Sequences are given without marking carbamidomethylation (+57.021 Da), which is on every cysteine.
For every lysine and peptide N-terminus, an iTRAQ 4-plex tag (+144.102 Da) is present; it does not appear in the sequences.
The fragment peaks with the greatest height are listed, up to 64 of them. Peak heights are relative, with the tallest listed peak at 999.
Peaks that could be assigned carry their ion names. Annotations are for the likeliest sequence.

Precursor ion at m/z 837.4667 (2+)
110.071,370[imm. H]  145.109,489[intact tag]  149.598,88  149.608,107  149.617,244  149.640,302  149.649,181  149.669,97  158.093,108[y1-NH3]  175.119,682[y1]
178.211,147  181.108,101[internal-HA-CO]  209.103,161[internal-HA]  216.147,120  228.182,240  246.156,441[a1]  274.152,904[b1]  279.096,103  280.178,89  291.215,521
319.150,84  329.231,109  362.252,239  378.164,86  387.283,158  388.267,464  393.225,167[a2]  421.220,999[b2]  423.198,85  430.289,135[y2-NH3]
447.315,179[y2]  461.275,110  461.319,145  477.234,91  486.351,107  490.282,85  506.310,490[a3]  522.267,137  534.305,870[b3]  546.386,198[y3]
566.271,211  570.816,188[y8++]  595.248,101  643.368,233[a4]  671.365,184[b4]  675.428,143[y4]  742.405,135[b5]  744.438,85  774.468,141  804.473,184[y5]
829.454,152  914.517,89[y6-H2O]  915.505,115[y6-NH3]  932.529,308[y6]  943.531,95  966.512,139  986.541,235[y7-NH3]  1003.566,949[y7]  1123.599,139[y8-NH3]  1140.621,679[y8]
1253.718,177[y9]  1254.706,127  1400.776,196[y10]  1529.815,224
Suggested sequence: EFLHAQEEVKR - secure, 99%
PTMs: only the fixed ones
Elemental formula: C69[13C]6H120N20[15N]2O21
Theoretical neutral mass: 1672.9140 Da
Bonds covered: 10 of 10
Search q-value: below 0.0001
Protein: 26S proteasome regulatory subunit 6B (Psmc4, P54775)
Stretches of unproven order: none

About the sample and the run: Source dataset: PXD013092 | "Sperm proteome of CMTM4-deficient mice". The specimen is from Mus musculus. The proteins underwent trypsin digestion. Recorded on Q Exactive.